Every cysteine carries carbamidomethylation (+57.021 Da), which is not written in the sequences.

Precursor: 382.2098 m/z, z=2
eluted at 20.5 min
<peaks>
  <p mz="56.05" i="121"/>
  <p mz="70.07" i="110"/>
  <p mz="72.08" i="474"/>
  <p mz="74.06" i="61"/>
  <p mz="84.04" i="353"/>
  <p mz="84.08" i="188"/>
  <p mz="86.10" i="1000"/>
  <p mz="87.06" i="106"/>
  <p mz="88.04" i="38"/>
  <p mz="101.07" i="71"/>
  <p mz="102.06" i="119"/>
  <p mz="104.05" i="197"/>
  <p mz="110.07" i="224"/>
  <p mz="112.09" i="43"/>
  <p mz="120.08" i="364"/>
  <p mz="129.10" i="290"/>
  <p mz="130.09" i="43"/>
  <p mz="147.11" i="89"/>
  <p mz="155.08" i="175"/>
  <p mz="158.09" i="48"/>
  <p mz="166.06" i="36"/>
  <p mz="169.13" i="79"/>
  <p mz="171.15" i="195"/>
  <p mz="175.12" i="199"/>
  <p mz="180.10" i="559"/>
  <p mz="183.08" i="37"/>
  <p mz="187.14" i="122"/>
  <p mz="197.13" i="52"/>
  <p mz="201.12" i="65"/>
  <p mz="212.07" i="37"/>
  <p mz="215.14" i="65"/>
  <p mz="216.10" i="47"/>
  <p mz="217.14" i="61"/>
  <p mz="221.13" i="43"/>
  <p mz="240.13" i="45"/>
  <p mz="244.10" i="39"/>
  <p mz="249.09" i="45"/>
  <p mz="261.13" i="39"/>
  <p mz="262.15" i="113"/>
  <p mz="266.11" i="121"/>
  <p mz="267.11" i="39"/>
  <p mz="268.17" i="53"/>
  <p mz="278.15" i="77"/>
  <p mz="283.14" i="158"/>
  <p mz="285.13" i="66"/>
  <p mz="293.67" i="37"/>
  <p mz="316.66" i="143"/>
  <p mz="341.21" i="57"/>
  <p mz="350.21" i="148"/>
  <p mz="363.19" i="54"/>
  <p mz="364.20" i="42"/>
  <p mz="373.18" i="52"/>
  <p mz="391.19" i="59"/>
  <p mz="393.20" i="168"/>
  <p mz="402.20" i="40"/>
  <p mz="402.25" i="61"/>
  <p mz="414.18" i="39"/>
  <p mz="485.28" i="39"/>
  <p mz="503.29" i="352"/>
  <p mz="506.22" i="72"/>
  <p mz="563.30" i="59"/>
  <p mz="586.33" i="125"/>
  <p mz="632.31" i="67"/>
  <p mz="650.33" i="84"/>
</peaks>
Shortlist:
- TVIGMSR: strong, 90%
Modified residues: none
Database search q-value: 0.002
Source protein: Dedicator of cytokinesis protein 5 (Dock5, B2RY04)
Residues: 939-945
Precursor neutral mass: 762.405 Da
Fragment ions:
72.08  immonium V
74.06  a1
86.10  immonium L/I
104.05  immonium M
112.09  immonium R-17
158.09  y1-17
175.12  y1
201.12  b2
262.15  y2
563.30  y5

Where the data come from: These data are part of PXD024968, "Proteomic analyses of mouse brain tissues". Sample source (organism): Mus musculus. Peptides were generated by digestion with trypsin. These are HCD spectra acquired on Q Exactive HF.